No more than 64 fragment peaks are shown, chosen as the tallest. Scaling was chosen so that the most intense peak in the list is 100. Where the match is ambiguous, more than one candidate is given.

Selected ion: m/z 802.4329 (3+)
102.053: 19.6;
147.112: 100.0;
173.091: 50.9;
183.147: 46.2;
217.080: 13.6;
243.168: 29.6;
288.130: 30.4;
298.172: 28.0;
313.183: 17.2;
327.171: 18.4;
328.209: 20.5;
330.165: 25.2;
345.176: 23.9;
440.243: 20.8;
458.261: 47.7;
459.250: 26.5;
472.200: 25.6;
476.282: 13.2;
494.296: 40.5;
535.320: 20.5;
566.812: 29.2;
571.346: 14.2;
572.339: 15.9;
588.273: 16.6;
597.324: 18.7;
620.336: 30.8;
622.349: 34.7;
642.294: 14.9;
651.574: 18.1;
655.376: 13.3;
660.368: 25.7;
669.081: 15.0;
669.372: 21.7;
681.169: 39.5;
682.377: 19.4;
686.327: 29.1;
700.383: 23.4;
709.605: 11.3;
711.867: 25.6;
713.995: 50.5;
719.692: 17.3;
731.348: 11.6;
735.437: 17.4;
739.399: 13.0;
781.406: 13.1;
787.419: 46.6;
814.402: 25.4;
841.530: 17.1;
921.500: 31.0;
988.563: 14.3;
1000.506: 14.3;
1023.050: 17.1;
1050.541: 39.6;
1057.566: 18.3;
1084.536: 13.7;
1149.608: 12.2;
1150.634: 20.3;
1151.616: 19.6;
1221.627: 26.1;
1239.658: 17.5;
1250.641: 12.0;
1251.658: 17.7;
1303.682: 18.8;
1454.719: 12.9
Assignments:
* 147.112 = y1
* 494.296 = y4
* 622.349 = y5
* 735.437 = y6
* 921.500 = y8
* 1050.541 = y9
* 1149.608 = y10
* 1250.641 = y11
* 173.091 = b2
* 345.176 = b4
* 458.261 = b5
* 571.346 = b6
* 700.383 = b7
* 787.419 = b8
* 243.168 = y2-NH3
* 476.282 = y4-H2O
* 1303.682 = y12-H2O
* 1057.566 = y20-H2O++
* 327.171 = b4-H2O
* 440.243 = b5-H2O
* 682.377 = b7-H2O
* 217.080 = ES internal
* 313.183 = ALQ internal
* 330.165 = LES internal
* 102.053 = imm(E)
Sequence: TATALLESPLSATVEDALQSFLK
Certainty: very high, 99%
Modified residues: none | Calculated monoisotopic mass: 2404.2737 Da | Precursor mass error: +1.3 ppm | Backbone bonds with an ion: 14 of 22 | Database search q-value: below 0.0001 | From protein: Regulator of microtubule dynamics protein 3 (RMDN3, Q96TC7) | Position in protein: 386-408 | Organism: Homo sapiens | Neutral mass: 2404.277 Da | Stretches of unproven order: T1-A2, T3-A4, P9-A12, D16-A17, S20-L22

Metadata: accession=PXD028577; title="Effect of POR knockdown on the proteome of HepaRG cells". The sample was sourced from Homo sapiens. Proteomic effects of CRISPR/Cas9-mediated POR knockdown in the human hepatic cell line HepaRG were studied. Two independent POR knockdown lines were compared with a vector control line using label-free LC-MS/MS, with three biological replicates each. Sample conditions: strain: HepaRG; material: differentiated HepaRG cells; genotype: vector control. Peptides were produced with trypsin as the protease. Tandem mass spectra were obtained on 6550 iFunnel Q-TOF LC/MS.